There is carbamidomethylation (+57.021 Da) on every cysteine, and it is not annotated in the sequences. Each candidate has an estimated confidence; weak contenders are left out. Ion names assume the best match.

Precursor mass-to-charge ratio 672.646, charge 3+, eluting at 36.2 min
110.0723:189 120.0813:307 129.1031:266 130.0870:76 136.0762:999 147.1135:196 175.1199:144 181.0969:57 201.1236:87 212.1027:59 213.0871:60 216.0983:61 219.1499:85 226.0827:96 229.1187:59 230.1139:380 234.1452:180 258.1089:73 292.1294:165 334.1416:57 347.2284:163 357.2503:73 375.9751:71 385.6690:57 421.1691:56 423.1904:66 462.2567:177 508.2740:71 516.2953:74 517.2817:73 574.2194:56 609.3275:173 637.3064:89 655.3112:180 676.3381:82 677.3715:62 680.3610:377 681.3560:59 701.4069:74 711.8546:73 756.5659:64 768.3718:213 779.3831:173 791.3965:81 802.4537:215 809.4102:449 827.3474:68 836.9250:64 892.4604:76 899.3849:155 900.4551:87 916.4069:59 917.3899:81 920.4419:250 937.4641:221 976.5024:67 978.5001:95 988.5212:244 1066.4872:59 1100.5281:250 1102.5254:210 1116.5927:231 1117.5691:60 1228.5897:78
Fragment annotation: 120.0813: immonium F | 129.1031: y1-H2O | 130.0870: y1-NH3 | 136.0762: immonium Y | 147.1135: y1 | 201.1236: int(IS) | 212.1027: b2-H2O | 213.0871: b2-NH3 | 216.0983: int(SQ) | 229.1187: int(ID) | 230.1139: b2 | 234.1452: y2 | 258.1089: int(QE) | 292.1294: int(YQ) | 334.1416: int(AFD) | 347.2284: y3 | 421.1691: int(YQE) | 462.2567: y4 | 609.3275: y5 | 680.3610: y6 | 791.3965: y7-H2O | 809.4102: y7 | 827.3474: b8-H2O | 899.3849: b9-NH3 | 916.4069: b9 | 920.4419: y8-NH3 | 937.4641: y8 | 1100.5281: y9 | 1228.5897: y11
Assignment: QTIDN[+0.9840]SQGAYQEAFDISK
Estimated probability: 75%
Not ruled out: QTIDNSQ[+0.9840]GAYQEAFDISK (25%)

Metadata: The origin of the sample is Homo sapiens. Protein cleavage by trypsin. Frag. method: HCD.